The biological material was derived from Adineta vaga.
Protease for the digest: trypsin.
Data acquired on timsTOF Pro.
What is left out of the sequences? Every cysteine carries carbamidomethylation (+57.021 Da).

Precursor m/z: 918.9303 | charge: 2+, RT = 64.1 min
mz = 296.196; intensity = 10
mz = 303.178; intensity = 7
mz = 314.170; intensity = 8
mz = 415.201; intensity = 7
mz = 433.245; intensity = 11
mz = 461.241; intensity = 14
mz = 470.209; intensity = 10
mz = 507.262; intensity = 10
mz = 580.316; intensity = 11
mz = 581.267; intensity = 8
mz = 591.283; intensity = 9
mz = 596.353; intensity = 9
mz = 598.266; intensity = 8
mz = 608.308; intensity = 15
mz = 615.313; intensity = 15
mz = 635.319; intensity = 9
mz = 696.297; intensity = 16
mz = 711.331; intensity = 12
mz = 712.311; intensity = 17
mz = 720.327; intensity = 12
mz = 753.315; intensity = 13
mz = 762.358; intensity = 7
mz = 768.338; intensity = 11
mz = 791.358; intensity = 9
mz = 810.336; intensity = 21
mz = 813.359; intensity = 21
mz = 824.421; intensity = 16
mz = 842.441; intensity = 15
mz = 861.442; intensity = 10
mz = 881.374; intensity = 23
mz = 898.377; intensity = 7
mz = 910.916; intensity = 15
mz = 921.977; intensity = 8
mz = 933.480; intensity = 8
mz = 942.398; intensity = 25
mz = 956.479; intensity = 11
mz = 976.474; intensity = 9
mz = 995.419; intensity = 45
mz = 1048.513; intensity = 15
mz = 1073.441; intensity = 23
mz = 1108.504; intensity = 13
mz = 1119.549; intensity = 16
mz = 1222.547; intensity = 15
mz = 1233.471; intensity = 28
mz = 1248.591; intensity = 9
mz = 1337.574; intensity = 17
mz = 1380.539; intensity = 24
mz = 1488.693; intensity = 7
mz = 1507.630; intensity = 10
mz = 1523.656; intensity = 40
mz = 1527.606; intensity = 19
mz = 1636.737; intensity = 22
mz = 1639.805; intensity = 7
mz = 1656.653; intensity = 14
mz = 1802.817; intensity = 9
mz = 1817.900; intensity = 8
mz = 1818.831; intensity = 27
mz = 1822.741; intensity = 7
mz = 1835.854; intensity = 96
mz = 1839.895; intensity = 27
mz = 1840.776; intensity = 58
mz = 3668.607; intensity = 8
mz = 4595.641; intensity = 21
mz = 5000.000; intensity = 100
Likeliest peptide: VTIWDNLNANDYDQR
Estimated probability: 99%
Modifications: none
Formula: C79H117N23O28
Monoisotopic mass: 1835.8438 Da
Mass error: +1.2 ppm
Intensity explained: 25%
Bond coverage: 11 of 14
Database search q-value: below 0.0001
Neutral mass: 1835.846 Da
Order taken from the database: V1-T2, Y12-D13, Q14-R15
Assigned peaks: b3-H2O = 296.196, y2 = 303.178, IWD internal = 415.201, y4 = 581.267, b5 = 615.313, y5 = 696.297, y6 = 810.336, b7 = 842.441, y7 = 881.374, b8 = 956.479, y8 = 995.419, y9 = 1108.504, y10 = 1222.547, y11 = 1337.574, y12 = 1523.656, y13 = 1636.737